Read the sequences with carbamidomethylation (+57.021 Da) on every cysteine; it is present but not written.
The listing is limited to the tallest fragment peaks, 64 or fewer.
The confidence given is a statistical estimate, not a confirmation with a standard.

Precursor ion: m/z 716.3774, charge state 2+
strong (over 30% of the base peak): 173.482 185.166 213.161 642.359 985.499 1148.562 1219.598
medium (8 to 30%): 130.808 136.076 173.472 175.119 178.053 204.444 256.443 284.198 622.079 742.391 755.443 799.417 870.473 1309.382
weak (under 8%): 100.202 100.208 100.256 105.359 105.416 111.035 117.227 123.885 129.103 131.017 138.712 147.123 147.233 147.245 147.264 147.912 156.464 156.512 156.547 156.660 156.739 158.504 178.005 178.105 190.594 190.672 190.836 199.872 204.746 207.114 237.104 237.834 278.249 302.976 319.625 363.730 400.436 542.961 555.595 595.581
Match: VIAYDDLGPEAIR - 0.99
Molecular formula: C64H102N16O21
Theoretical neutral mass: 1430.7405 Da
Explained intensity: 51%
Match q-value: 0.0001
Protein: Tartrate dehydratase beta subunit, putative (DVU_3265, Q726A8)
Residues: 141-153
Organism: Nitratidesulfovibrio vulgaris
Observed mass: 1430.740 Da
Peak assignments:
175.119  y1
642.359  y6
755.443  y7
870.473  y8
985.499  y9
1148.562  y10
1219.598  y11
213.161  b2
284.198  b3
185.166  a2
136.076  Imm-Y

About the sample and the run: Source organism: Nitratidesulfovibrio vulgaris str. Hildenborough. The sample: strain: Hildenborough DSM 644; material: whole cell pellet; treatment: no sulfamethoxazole; dose: 0 µM; medium: hydrogen, acetate, sulfate; time: day 31, late stationary phase; extract: tryptic digest of crude extract. The digestion used trypsin. These are HCD spectra acquired on Orbitrap Fusion.